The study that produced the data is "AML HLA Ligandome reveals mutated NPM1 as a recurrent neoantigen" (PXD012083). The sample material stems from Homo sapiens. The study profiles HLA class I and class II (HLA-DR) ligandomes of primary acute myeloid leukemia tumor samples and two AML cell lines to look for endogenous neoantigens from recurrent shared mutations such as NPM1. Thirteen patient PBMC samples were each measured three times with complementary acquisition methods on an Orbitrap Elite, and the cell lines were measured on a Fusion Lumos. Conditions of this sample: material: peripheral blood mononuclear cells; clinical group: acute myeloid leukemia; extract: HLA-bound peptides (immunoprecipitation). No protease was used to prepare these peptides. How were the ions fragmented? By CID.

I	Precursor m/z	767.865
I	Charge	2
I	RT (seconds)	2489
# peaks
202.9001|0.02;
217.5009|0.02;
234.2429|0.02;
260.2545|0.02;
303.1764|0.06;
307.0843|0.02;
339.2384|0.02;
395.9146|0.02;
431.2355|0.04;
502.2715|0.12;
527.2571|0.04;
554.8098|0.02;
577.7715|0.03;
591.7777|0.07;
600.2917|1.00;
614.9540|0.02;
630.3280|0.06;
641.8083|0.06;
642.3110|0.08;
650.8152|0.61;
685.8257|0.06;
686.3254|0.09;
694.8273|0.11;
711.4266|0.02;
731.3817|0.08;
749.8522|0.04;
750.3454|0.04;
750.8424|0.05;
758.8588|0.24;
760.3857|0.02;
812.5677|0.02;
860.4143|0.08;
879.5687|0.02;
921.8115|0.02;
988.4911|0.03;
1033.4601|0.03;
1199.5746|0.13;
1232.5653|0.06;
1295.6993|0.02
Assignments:
303.1764	y2 +RQ
431.2355	y3 +Q
502.2715	y4 +A
630.3280	y5 +Q
731.3817	y6 +T
860.4143	y7 +E
988.4911	y8 +Q
1199.5746	y10 +PN
600.2917	y10^2
650.8152	y11^2 +T
1033.4601	b9
1232.5653	b11 +AQ
694.8273	b12^2 +R
591.7777	y10-NH3^2
641.8083	y11-H2O^2
642.3110	y11-NH3^2
685.8257	b12-H2O^2
686.3254	b12-NH3^2
758.8588	prec-H2O^2
Potential peptides:
#1 SFTPNQETQAQRQ (99%)
Molecular formula: C63H99N21O24 | Monoisotopic mass: 1533.7172 Da | Matched intensity: 86% | Bonds covered: 10 of 12 | Organism: Homo sapiens